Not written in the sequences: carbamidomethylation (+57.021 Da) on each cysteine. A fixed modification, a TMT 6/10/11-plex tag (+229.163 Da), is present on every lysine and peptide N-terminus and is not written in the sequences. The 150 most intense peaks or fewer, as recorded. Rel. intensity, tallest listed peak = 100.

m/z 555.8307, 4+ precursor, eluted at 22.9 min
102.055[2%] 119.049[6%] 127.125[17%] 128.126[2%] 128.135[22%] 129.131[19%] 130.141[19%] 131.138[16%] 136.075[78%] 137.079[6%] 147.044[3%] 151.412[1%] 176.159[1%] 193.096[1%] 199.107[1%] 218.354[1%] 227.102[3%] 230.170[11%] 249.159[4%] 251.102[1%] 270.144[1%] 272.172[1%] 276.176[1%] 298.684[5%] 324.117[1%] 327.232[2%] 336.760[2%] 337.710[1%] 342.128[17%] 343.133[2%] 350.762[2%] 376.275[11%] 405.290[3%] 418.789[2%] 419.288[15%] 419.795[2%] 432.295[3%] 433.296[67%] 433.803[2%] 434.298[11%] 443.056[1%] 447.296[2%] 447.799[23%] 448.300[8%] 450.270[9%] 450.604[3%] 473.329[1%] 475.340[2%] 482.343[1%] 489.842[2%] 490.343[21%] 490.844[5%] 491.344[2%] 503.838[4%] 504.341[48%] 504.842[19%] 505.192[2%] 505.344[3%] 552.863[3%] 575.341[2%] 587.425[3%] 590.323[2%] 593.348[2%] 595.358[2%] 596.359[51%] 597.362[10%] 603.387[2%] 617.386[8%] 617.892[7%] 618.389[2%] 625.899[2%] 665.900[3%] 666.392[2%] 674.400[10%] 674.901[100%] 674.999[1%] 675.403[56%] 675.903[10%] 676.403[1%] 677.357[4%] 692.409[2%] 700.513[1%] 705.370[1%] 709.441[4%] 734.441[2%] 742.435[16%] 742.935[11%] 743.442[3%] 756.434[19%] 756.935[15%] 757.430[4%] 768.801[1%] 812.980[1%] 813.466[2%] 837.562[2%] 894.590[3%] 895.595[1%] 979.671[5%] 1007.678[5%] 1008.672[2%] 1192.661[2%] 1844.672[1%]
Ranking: {"KLHGLPEDYLYGK": "99%"}
Mods: only the fixed ones | Chemical formula: C96[13C]12H169N20[15N]3O26 | Monoisotopic mass: 2219.2923 Da | Error: +0.6 ppm | Share of listed intensity explained: 83% | Bond coverage: 12 of 12 | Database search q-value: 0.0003 | Source protein: DNA topoisomerase 2 (TOP2A, A0A8V0ZR37) | Protein positions: 677-689 | Protein's organism: Gallus gallus | Measured neutral mass: 2219.294 Da | Order taken from the database: none
Explained peaks: 102.055 = imm. E | 127.125 = tag reporter | 128.126 = tag reporter | 128.135 = tag reporter | 129.131 = tag reporter | 130.141 = tag reporter | 131.138 = tag reporter | 136.075 = imm. Y | 137.079 = imm. Y 13C | 199.107 = internal-PE-CO | 227.102 = internal-PE | 230.170 = intact tag | 298.684 = y3++ | 324.117 = internal-PED-H2O | 342.128 = internal-PED | 343.133 = internal-PED 13C | 350.762 = b2++ | 376.275 = y1 | 419.288 = b3++ | 433.296 = y2 | 434.298 = y2 13C | 447.799 = b4++ | 448.300 = b4++ 13C | 450.270 = b8+++ | 450.604 = b8+++ 13C | 504.341 = b5++ | 504.842 = b5++ 13C | 505.192 = internal-PEDY | 505.344 = b5++ 13C2 | 552.863 = b6++ | 587.425 = b1 | 596.359 = y3 | 597.362 = y3 13C | 617.386 = b7++ | 617.892 = b7++ 13C | 618.389 = b7++ 13C2 | 665.900 = b8-H2O++ | 666.392 = b8-NH3++ | 674.901 = b8++ | 675.403 = b8++ 13C | 675.903 = b8++ 13C2 | 676.403 = b8++ 13C3 | 692.409 = y4-NH3 | 700.513 = b2 | 709.441 = y4 | 756.434 = b9++ | 756.935 = b9++ 13C | 812.980 = b10++ | 837.562 = b3 | 894.590 = b4 | 895.595 = b4 13C | 1007.678 = b5

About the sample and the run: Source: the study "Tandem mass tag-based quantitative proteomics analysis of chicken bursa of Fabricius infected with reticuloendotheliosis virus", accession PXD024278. The sample derives from Gallus gallus. Recorded for this sample: strain: specific-pathogen-free chicken; material: bursa of Fabricius; fraction: 8. Proteins were subjected to digestion with trypsin. Fragmentation: HCD; instrument: Q Exactive Plus.